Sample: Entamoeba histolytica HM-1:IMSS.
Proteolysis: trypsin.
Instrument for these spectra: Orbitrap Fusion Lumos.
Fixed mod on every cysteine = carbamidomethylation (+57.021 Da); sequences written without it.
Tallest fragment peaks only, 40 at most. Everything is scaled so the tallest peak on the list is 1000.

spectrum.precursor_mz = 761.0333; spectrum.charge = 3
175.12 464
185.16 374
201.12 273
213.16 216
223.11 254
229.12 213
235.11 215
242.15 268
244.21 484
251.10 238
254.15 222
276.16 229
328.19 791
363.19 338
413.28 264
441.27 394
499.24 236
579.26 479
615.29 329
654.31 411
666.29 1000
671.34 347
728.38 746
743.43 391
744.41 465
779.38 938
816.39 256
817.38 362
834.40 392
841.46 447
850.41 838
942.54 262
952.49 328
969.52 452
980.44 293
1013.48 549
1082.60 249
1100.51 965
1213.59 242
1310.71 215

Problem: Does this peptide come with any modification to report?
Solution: No reportable modification.

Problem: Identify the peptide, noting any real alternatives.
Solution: QSLDNLYYALSYALSSESEK (0.99)

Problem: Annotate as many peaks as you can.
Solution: 666.29: y6 | 1100.51: y10 | 779.38: y7 | 850.41: y8 | 1013.48: y9 | 579.26: y5 | 654.31: b6-NH3 | 834.40: b7 | 817.38: b7-NH3 | 671.34: b6 | 363.19: y3 | 980.44: b8-NH3 | 201.12: internal SL | 816.39: b7-H2O | 223.11: internal SY-CO | 1213.59: y11 | 251.10: internal SY | 276.16: y2 | 235.11: internal YA | 229.12: internal LD

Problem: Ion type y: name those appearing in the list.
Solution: y2, y3, y5, y6, y7, y8, y9, y10 and y11.

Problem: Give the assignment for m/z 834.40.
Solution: That's b7 at m/z 834.40, in other words the first 7 residues (QSLDNLY), charge 1+.

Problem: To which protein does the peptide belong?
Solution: Ral GTPase-activating protein subunit alpha/beta N-terminal domain-containing protein (EHI_166480, C4M7F4), residues 379 to 398.